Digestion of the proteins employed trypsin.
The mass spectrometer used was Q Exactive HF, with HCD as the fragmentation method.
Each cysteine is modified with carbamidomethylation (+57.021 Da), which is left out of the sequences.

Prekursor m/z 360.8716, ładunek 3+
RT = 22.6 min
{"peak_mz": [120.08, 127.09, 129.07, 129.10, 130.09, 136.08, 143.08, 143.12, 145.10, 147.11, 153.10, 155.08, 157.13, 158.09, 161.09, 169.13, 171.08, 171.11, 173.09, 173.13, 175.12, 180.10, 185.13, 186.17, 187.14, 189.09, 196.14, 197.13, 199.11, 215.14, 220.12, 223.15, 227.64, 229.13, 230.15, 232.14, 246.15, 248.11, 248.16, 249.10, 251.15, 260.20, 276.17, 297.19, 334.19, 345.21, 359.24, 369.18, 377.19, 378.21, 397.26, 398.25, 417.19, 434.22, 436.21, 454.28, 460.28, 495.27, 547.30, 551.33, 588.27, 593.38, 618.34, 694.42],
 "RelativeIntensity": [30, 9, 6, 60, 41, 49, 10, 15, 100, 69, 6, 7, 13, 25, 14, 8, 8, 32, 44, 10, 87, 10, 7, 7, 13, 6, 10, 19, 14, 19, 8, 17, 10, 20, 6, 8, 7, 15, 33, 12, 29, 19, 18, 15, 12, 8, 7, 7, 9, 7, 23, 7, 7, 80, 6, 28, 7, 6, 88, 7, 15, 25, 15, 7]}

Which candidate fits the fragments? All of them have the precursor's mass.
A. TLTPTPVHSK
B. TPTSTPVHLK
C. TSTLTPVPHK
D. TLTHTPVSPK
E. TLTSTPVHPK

B, namely TPTSTPVHLK. Per candidate, the matched b and y ions number 2 for A, 7 for B, 2 for C, 2 for D and 2 for E.

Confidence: firm
Peak assignments:
129.10 y1-H2O
130.09 y1-NH3
147.11 y1
171.11 a2
199.11 b2
260.20 y2
297.19 y5 2+
369.18 b4-H2O
397.26 y3
593.38 y5
694.42 y6